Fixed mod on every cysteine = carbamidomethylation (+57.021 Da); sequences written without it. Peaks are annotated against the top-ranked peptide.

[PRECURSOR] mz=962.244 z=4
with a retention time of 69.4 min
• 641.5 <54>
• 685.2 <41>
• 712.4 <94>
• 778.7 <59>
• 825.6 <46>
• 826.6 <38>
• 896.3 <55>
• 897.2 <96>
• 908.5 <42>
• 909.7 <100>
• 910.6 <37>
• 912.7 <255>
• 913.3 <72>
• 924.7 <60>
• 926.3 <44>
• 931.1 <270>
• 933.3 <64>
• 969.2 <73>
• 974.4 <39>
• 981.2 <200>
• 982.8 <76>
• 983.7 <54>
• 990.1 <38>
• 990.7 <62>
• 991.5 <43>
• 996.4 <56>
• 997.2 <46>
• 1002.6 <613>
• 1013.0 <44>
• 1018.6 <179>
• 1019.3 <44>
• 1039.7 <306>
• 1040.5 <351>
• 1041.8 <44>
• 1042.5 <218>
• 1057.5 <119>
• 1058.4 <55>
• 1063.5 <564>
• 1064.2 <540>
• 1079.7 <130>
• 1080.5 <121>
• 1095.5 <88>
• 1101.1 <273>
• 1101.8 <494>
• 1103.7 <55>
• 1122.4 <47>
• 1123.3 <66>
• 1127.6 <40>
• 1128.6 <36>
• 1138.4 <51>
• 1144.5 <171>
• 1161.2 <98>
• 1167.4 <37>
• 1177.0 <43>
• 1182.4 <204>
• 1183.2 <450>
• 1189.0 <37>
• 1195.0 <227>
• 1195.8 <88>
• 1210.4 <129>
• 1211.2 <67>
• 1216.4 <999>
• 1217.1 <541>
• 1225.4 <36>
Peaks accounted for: y28 3+ at 1063.5, y27 3+ at 1039.7, y29 3+ at 1101.1, b21 2+ or y31 3+ at 1182.4, b10 at 1057.5, b7-H2O at 712.4, y9 at 990.7, b10 isotope at 1058.4, y9 isotope at 991.5, y10 at 1127.6, y10 isotope at 1128.6
First choice: SLTDELALVDVLEDKLKGEM(+15.99)M(+15.99)DLQHGSLFLQTPK
How sure: strong, 90%
Competing matches: -
Modified residues: oxidation on M20 and oxidation on M21 | Elemental formula: C168H277N41O57S2 | Calculated mass: 3844.9478 Da | Bonds covered: 6 of 33 | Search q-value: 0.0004 | Source protein: L-lactate dehydrogenase B chain (LDHB, Q5E9B1) | Precursor neutral mass: 3844.947 Da

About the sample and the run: Sample organism: Bos taurus. Digestion enzyme: trypsin. The mass spectrometer was LTQ Orbitrap Velos. Low-resolution MS/MS; allow 0.5 m/z on fragment masses.